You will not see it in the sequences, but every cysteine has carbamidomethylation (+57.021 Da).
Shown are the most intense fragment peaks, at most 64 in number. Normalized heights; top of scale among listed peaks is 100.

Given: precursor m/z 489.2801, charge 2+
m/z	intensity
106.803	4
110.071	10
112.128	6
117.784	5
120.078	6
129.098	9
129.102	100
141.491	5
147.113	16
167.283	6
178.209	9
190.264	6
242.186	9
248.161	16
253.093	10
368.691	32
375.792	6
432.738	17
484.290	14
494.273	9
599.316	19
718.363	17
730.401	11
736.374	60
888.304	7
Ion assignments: 129.102 is y1-H2O; 736.374 is y6; 368.691 is y6^2; 599.316 is y5; 432.738 is y7^2; 718.363 is y6-H2O; 248.161 is y2; 147.113 is y1; 484.290 is y4; 730.401 is b6; 253.093 is int(HD); 110.071 is H immonium; 494.273 is b4; 242.186 is b2
Ranking:
1. IKHDHVTK | 0.99
Modifications: none
Elemental formula: C43H72N14O12
Theoretical neutral mass: 976.5454 Da
Precursor mass error: +0.2 ppm
Share of listed intensity explained: 83%
Bond coverage: 6 of 7
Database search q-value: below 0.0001

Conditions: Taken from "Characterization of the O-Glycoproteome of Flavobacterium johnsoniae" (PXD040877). Organism: Flavobacterium johnsoniae UW101. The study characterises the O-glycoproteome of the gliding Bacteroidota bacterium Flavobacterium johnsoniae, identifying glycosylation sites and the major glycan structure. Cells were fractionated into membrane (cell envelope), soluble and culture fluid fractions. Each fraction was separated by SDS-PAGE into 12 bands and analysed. Experimental condition: strain: UW101; extract: SDS-PAGE gel bands, trypsin digest. Digestion protease: trypsin. Instrument for these spectra: Orbitrap Fusion Lumos.